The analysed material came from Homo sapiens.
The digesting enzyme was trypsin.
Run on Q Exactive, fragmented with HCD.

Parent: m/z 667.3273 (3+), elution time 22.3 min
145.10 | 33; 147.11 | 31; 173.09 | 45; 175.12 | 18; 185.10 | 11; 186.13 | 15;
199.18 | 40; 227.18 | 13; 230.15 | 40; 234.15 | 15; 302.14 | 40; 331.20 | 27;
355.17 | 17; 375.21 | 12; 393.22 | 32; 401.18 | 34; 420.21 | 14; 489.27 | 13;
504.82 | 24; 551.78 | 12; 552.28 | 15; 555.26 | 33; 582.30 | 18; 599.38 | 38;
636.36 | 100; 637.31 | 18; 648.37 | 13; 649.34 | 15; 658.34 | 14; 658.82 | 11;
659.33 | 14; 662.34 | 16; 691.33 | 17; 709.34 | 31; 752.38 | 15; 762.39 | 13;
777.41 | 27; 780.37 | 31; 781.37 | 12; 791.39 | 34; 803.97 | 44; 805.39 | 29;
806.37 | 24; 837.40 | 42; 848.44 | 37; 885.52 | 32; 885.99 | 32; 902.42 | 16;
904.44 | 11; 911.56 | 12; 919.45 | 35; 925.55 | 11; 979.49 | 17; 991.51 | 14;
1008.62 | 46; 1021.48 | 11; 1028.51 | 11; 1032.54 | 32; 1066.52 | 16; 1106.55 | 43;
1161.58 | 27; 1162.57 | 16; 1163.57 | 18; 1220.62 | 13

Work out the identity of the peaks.
147.11 y1
234.15 y2
302.14 int AET
355.17 b7++
401.18 b3
555.26 b5
582.30 y11++
637.31 y13-H2O++
648.37 y6
691.33 b7-H2O
709.34 b7
752.38 a8
777.41 y7
780.37 b8
791.39 y17-H2O++
837.40 b9
848.44 y8
979.49 y9
1021.48 b11
1066.52 y10
1163.57 y11

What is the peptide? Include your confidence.
* REDPGPGAGPSMAETEALSK | confident, 99%
Another precursor seems to contribute: TKYPTQSGKPPLLVSAPSK [z=3] - b2 230.15, y3 331.20, b3 393.22, y9 911.56, y10 1008.62